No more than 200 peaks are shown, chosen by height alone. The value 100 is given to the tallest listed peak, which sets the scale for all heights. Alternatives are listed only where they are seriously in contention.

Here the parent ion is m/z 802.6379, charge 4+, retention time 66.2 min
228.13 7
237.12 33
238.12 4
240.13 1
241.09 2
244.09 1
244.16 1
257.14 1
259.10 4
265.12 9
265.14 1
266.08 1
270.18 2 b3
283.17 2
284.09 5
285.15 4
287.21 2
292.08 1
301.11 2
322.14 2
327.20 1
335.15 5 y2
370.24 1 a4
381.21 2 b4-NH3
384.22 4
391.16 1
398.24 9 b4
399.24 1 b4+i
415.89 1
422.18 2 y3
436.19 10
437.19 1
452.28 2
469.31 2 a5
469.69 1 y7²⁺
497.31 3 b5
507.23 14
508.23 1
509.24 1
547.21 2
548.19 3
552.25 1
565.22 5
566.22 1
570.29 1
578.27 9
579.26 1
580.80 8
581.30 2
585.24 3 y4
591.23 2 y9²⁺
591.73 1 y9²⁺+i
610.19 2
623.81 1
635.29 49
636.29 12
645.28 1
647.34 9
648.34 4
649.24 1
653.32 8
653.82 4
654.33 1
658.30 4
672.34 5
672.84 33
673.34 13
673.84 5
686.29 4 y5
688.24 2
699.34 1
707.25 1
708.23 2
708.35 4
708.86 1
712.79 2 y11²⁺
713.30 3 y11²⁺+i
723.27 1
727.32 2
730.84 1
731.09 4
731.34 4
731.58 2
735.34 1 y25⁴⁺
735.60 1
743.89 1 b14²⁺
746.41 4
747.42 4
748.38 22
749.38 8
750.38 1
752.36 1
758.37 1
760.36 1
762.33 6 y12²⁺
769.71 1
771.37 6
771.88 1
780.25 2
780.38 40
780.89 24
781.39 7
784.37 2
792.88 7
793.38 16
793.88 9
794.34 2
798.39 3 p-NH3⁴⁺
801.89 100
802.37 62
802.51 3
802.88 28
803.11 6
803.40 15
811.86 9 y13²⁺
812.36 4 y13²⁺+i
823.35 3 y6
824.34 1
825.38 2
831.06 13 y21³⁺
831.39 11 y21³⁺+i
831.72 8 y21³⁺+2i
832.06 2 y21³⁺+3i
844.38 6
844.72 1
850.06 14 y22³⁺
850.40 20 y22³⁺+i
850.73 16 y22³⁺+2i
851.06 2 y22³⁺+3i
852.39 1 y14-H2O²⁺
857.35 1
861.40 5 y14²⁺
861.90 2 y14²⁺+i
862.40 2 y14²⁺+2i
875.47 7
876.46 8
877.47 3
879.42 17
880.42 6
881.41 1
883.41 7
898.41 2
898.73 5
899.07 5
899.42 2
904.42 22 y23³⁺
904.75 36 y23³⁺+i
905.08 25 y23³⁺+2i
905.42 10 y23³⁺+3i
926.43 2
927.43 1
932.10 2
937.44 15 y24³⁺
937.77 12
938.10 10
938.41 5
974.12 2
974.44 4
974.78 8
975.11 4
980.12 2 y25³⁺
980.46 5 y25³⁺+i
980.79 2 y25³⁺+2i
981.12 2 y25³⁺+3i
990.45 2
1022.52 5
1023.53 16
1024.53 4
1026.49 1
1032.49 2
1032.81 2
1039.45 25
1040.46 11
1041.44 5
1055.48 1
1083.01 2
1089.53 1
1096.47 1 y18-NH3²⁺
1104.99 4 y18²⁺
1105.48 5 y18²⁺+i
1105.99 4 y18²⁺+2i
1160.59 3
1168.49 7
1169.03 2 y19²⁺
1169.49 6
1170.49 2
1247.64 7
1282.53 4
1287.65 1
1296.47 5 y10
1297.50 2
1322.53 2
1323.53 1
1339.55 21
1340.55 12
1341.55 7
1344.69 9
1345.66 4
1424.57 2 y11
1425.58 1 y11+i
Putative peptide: LGVQVYGPGKTEQEVVVKDNEDHTYSC(cam)R, 0.99
Mods: carbamidomethylation on C27 | Molecular formula: C137H215N39O48S | Calculated monoisotopic mass: 3206.5302 Da | Share of listed intensity explained: 24% | Backbone bonds with an ion: 19 of 27 | Protein match: Calponin-homology (CH) domain-containing protein (NEMVEDRAFT_v1g239614, A7RNL3) | Residues: 638-665 | Observed mass: 3206.522 Da | Order not fixed by the main ion series: L1-V3, P8-G9, T11-E14, N20-E21, C27-R28

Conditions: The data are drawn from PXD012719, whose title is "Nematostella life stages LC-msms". The sample was prepared from Nematostella vectensis. The digestion used trypsin. Instrument: Q Exactive, HCD.